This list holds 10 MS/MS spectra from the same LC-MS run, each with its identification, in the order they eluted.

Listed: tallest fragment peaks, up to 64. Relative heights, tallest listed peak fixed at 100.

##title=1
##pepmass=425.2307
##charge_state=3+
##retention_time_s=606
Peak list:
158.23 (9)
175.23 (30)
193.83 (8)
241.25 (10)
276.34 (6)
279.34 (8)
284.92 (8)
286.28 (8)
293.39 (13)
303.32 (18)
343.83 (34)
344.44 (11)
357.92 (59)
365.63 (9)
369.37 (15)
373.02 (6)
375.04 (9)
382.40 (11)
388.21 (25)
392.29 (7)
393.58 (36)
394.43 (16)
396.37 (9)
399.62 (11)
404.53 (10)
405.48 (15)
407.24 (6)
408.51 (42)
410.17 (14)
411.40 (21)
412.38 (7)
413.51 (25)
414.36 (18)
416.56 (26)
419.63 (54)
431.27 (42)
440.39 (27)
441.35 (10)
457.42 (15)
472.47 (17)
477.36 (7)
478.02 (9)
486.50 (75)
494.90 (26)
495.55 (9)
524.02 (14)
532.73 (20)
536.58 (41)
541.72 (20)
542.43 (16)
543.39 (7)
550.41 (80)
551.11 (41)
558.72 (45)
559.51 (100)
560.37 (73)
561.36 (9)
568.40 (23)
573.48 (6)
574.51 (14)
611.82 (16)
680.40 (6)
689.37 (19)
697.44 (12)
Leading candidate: (+229.16)-RAQEEQQR (confident)
Explained intensity: 34%
Bond coverage: 7 of 7
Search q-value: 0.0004
Protein match: eIF-2-alpha kinase GCN2 (EIF2AK4, Q9P2K8)
Measured neutral mass: 1272.670 Da
Assigned peaks:
y1+ 175.23
b1++ 193.83
y2-NH3+ 286.28
b3++ 293.39
y2+ 303.32
b4++ 357.92
precursor-H2O+++ 419.63
y3+ 431.27
b2-NH3+ 440.39
b2-NH3+ iso1 441.35
b2+ 457.42
b6-H2O++ 477.36
b6++ 486.50
b7++ 550.41
b3-NH3+ 568.40
y5+ 689.37

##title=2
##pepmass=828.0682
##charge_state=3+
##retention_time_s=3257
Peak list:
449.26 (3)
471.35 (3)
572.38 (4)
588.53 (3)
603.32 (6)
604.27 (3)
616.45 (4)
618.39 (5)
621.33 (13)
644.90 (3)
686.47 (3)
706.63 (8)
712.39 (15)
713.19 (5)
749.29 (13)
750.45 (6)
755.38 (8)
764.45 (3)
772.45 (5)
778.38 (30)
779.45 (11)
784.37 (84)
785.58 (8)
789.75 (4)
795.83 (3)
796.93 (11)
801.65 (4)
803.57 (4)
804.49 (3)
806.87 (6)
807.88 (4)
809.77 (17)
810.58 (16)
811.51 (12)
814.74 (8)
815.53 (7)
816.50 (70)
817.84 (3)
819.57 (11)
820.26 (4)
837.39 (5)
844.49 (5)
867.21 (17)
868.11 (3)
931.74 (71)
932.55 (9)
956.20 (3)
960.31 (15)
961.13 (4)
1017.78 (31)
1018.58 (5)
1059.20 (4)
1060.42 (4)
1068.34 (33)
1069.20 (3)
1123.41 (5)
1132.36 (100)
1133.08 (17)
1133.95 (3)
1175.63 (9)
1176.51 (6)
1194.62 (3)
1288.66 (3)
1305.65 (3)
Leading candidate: (+229.16)-NEVNGTSEDIK(+229.16)SEGDTQSN (confident)
Explained intensity: 50%
Bond coverage: 11 of 18
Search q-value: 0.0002
Protein match: Luc7-like protein 3 (LUC7L3, O95232)
Measured neutral mass: 2481.183 Da
Assigned peaks:
y4+ 449.26
b3+ 572.38
y6-H2O+ 603.32
y6+ 621.33
b10++ 644.90
b4+ 686.47
a6+ 816.50
y8+ 837.39
b6+ 844.49
b12++ 867.21
b13++ or b7+ 931.74
y16++ 956.20
b14++ 960.31
b15++ 1017.78
b16++ 1068.34
b17++ 1132.36
b9+ or b18++ 1175.63
y9+ 1194.62
b10+ 1288.66

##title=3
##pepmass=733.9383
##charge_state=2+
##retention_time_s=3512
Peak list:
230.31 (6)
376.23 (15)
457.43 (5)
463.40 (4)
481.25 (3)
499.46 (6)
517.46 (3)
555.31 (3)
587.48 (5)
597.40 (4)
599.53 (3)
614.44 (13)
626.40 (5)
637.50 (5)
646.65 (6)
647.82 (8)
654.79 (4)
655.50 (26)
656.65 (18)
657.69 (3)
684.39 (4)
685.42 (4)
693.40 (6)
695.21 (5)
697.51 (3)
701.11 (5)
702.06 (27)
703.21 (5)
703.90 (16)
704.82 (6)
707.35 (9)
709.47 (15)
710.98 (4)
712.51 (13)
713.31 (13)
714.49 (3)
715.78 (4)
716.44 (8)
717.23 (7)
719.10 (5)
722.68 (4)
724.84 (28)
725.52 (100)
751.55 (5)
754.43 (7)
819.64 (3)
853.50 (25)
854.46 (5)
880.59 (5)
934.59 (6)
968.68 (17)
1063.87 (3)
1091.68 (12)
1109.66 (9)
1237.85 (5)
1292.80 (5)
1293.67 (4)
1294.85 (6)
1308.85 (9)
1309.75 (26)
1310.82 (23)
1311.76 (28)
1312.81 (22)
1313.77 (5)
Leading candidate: (+229.16)-LRDVGAYSK(+229.16) (confident)
Explained intensity: 25%
Bond coverage: 7 of 8
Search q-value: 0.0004
Protein match: Plectin (PLEC, Q15149)
Measured neutral mass: 1465.862 Da
Assigned peaks:
y1+ 376.23
y2+ 463.40
b2-H2O+ 481.25
b2+ 499.46
b3-NH3+ 597.40
b3+ 614.44
y3+ 626.40
a4+ 685.42
y4+ 697.51
b4+ 713.31
b4+ iso1 714.49
precursor-H2O++ 724.84
y5+ 754.43
y6+ 853.50
y6+ iso1 854.46
y7+ 968.68
b8+ 1091.68

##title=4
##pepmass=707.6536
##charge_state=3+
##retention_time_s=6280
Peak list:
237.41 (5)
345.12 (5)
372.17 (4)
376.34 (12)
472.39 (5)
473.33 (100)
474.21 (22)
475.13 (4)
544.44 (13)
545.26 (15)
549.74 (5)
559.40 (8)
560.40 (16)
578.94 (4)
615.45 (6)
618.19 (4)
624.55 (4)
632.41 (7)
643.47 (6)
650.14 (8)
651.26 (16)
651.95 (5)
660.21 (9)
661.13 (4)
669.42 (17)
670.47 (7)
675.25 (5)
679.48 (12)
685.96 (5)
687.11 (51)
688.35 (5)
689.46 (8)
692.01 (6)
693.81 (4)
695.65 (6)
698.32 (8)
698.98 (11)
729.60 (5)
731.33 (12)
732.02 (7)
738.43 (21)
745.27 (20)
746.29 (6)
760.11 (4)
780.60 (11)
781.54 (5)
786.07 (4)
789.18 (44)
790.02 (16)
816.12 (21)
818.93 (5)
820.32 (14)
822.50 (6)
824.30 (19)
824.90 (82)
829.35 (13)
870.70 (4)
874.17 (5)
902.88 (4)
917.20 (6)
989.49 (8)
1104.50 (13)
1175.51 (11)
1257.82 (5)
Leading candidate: (+42.01)-MNGEADC(+57.02)PTDLEMAAPK(+229.16) (confident)
Explained intensity: 32%
Bond coverage: 8 of 16
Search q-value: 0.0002
Protein match: Nucleolar transcription factor 1 (UBTF, P17480)
Measured neutral mass: 2119.939 Da
Assigned peaks:
b3+ 345.12
y1+ 376.34
y2+ 473.33
y3+ 544.44
b5+ 545.26
y4+ 615.45
y10++ 651.26
b6+ 660.21
b6+ iso1 661.13
b12-H2O++ 679.48
y11++ 731.33
y12++ or b14++ 789.18
b7+ 820.32

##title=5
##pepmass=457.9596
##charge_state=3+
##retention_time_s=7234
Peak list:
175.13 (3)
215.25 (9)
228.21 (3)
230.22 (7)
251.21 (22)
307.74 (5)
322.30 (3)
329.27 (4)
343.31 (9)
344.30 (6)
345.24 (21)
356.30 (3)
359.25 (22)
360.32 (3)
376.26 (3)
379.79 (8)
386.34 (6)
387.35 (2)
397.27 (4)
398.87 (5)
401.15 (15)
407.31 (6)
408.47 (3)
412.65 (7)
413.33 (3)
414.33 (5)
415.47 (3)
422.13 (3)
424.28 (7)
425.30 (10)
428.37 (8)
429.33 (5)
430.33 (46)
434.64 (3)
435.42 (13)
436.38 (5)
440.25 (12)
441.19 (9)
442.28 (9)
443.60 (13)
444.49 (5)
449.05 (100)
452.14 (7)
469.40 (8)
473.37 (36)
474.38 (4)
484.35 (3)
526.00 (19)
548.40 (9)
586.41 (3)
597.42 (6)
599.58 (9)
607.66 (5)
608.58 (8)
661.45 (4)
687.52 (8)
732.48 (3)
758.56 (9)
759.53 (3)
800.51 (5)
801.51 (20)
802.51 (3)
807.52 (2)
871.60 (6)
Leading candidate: (+229.16)-RDLPLLLFR (confident)
Explained intensity: 28%
Bond coverage: 8 of 8
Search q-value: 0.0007
Protein match: D-3-phosphoglycerate dehydrogenase (PHGDH, O43175)
Measured neutral mass: 1370.857 Da
Assigned peaks:
y1+ 175.13
b2++ 251.21
y2+ 322.30
b4++ 356.30
y6++ 379.79
b1+ 386.34
y3+ 435.42
b6++ 469.40
a2+ 473.37
b2-NH3+ 484.35
b7++ 526.00
y4+ 548.40
a3+ 586.41
b3-NH3+ 597.42
b8++ 599.58
y5+ 661.45
y6+ 758.56
y6+ iso1 759.53
y7+ 871.60

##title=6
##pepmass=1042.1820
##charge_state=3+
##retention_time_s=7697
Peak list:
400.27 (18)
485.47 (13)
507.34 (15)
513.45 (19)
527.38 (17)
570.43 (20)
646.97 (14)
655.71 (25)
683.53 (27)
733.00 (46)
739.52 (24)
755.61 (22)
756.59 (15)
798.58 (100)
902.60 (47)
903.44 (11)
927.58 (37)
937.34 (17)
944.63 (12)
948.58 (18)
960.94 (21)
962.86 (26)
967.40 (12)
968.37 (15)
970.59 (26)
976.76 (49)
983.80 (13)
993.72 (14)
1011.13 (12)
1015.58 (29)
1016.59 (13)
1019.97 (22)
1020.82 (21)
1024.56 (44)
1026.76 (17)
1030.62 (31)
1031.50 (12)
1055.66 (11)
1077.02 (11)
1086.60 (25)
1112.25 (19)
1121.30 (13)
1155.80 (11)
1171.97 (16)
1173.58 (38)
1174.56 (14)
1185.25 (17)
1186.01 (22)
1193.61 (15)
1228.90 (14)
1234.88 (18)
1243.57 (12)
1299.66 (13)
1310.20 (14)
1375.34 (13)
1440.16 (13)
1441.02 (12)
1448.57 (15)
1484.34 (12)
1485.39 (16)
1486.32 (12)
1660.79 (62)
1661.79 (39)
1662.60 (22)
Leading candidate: (+229.16)-ALLIDEVC(+57.02)C(+57.02)QNDGPHSALYTMMK(+229.16) (confident)
Explained intensity: 43%
Bond coverage: 12 of 22
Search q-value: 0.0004
Protein match: Pumilio homolog 2 (PUM2, Q8TB72)
Measured neutral mass: 3123.524 Da
Assigned peaks:
y2+ 507.34
b3+ 527.38
y11++ 733.00
y4+ 739.52
b5+ 755.61
y5+ 902.60
y5+ iso1 903.44
b15++ 976.76
b7+ 983.80
b16-H2O++ 1011.13
y6+ 1015.58
y6+ iso1 1016.59
b16++ 1019.97
b17++ 1055.66
y7+ 1086.60
b18++ or y17-H2O++ 1112.25
y17++ 1121.30
y8+ 1173.58
y8+ iso1 1174.56
y18++ 1186.01
b19++ 1193.61
y20++ 1299.66
b22++ 1375.34
b12+ 1660.79
b12+ iso1 1661.79

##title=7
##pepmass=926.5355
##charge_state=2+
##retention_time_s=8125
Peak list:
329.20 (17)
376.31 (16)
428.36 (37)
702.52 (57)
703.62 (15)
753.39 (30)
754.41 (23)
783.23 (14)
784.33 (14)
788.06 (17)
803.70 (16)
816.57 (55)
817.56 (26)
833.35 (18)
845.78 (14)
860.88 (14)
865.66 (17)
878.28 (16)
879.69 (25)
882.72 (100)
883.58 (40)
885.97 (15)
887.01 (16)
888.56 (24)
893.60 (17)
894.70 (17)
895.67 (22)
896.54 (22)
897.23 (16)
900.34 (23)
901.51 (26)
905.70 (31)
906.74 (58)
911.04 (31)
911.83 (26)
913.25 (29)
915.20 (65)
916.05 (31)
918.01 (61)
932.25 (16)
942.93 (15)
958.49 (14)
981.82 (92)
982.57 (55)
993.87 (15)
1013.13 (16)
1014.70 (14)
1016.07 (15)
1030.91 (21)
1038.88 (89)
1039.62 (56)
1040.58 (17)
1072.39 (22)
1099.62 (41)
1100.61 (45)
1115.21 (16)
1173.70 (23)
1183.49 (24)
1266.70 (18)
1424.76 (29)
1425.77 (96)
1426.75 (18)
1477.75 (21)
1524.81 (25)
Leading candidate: (+229.16)-VVPLDFSMSSLAK(+229.16) (probable)
Explained intensity: 15%
Bond coverage: 5 of 12
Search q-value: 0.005
Protein match: Mismatch repair endonuclease PMS2 (PMS2, P54278)
Measured neutral mass: 1851.056 Da
Assigned peaks:
b1+ 329.20
y1+ 376.31
b2+ 428.36
b5+ 753.39
y6+ 865.66
precursor-H2O++ 918.01
y8+ 1099.62
b8-H2O+ 1100.61
y11+ 1424.76

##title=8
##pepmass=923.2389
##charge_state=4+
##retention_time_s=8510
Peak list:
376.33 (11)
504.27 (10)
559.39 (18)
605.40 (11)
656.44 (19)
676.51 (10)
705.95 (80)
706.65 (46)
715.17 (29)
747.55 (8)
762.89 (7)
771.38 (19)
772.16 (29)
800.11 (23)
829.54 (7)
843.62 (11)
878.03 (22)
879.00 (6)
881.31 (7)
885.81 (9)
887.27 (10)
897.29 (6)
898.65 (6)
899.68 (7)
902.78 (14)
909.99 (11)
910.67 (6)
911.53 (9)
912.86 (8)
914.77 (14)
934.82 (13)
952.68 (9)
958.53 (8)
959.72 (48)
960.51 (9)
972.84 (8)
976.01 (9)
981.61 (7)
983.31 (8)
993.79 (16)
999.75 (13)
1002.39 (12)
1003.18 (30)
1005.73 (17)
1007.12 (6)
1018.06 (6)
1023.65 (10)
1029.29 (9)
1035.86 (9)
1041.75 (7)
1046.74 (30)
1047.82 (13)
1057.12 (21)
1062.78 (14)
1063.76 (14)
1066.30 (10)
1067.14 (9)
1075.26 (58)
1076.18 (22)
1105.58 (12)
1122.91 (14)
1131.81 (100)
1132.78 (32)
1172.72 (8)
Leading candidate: (+229.16)-MVVPTQSAQGTVIGSSPQMSGMAALAAAAAATQK(+229.16) (probable)
Explained intensity: 34%
Bond coverage: 13 of 33
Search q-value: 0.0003
Protein match: Host cell factor 1 (HCFC1, P51610)
Measured neutral mass: 3688.926 Da
Assigned peaks:
y1+ 376.33
y2+ 504.27
b3+ 559.39
y3+ 605.40
b4+ 656.44
y4+ 676.51
y5+ 747.55
y18++ 959.72
b18++ 999.75
y19++ 1003.18
y20++ 1046.74
y21++ 1075.26
y22++ 1131.81

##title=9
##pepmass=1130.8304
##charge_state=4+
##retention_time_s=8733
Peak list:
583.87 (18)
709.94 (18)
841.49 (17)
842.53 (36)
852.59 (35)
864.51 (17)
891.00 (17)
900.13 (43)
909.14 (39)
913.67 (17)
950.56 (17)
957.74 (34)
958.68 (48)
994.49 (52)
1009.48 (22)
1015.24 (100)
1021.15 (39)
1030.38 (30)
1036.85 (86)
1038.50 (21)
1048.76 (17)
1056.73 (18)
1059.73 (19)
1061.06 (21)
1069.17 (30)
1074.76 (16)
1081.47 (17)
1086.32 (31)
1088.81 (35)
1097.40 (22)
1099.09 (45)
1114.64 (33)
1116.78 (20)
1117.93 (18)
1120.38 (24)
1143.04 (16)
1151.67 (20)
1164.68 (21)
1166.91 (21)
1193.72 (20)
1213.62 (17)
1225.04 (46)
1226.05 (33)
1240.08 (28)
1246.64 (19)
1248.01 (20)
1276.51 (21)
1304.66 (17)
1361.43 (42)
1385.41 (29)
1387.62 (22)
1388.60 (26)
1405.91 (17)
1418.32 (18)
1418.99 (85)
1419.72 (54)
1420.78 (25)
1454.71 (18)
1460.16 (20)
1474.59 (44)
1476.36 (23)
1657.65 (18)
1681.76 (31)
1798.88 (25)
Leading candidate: (+229.16)-QVFAENK(+229.16)DEIALVLFGTDGTDNPLSGGDQYQNITVHR (probable)
Explained intensity: 39%
Bond coverage: 14 of 36
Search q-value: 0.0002
Protein match: X-ray repair cross-complementing protein 5 (XRCC5, P13010)
Measured neutral mass: 4519.292 Da
Assigned peaks:
b11++ 852.59
b12++ 909.14
y17++ or y27-H2O+++ 957.74
b13++ 958.68
b14++ 1015.24
y8+ 1030.38
y19++ 1036.85
b15++ 1088.81
b18++ 1225.04
y23++ 1246.64
b20++ 1304.66
y12+ 1387.62
y36+++ 1388.60
b22++ 1418.99
y13+ 1474.59
b28++ 1681.76
y16+ 1798.88

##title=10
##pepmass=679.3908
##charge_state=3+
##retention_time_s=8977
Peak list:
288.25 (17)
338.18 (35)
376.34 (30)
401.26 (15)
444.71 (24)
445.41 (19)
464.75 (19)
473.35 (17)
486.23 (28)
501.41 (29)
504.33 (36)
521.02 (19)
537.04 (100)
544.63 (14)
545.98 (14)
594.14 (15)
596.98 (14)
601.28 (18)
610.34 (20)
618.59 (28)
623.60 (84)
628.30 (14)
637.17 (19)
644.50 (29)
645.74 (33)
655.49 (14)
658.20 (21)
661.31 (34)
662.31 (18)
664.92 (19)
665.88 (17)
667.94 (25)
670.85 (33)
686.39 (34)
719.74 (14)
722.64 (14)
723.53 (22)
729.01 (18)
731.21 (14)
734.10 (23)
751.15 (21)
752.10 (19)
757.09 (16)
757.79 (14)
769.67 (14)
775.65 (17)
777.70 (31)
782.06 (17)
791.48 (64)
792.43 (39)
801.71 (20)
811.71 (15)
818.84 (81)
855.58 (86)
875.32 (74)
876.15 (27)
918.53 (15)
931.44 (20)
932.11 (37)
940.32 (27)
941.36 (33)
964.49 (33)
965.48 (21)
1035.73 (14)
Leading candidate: (+229.16)-LTSIFPIAYDGEVLLR (confident)
Explained intensity: 37%
Bond coverage: 9 of 15
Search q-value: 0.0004
Protein match: E3 ubiquitin-protein ligase MYCBP2 (MYCBP2, O75592)
Measured neutral mass: 2035.151 Da
Assigned peaks:
y2+ 288.25
y3+ 401.26
b8++ 537.04
b9++ 618.59
y11++ 623.60
b4+ 644.50
y6+ 686.39
b5+ 791.48
b5+ iso1 792.43
b13++ 818.84
b14++ 875.32
b15++ 931.44
y8+ 964.49
y8+ iso1 965.48
y9+ 1035.73

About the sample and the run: The sample originates from Homo sapiens. Digest: trypsin. Fragmentation was carried out by CID, with Orbitrap Fusion Lumos as the instrument. MS2 resolution: low (0.5 m/z tolerance).